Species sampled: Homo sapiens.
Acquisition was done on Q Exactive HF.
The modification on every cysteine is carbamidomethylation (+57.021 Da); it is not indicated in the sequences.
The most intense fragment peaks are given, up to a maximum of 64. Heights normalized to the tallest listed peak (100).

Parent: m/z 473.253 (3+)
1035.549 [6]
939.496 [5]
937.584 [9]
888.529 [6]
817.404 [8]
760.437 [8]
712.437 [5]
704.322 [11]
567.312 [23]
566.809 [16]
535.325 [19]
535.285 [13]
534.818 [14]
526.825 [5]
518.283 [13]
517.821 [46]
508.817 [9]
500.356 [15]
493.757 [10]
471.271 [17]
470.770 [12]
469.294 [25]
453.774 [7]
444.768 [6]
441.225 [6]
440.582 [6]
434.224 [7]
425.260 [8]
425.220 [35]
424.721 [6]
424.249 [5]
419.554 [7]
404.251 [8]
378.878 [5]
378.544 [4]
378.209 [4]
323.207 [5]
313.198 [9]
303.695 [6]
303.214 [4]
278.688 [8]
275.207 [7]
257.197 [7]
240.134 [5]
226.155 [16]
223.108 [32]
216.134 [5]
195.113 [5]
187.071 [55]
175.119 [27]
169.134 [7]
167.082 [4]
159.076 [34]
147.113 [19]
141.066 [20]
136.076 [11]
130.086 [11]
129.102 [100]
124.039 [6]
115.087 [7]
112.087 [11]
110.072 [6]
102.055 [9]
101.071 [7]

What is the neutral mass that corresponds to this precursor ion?
The m/z less the proton mass (1.00728), all multiplied by 3, is 1416.737 Da.

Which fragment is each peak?
| m/z | ion |
|---|---|
| 102.06 | E immonium |
| 129.10 | y1-H2O |
| 130.09 | y1-NH3 |
| 147.11 | y1 |
| 159.08 | a2 |
| 187.07 | b2 |
| 257.20 | y2-H2O |
| 275.21 | y2 |
| 323.21 | int PPK |
| 378.21 | y9³⁺ |
| 378.54 | y9³⁺ iso1 |
| 378.88 | y9³⁺ iso2 |
| 469.29 | y8-H3PO4²⁺ |
| 500.36 | y4 |
| 517.82 | y9-H3PO4²⁺ |
| 518.28 | y8²⁺ |
| 566.81 | y9²⁺ |
| 567.31 | y9²⁺ iso1 |
| 712.44 | y6-H3PO4 |
| 937.58 | y8-H3PO4 |
| 1035.55 | y8 |

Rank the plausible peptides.
GEVPPKET[+79.9663]PKKK
Certainty: 99%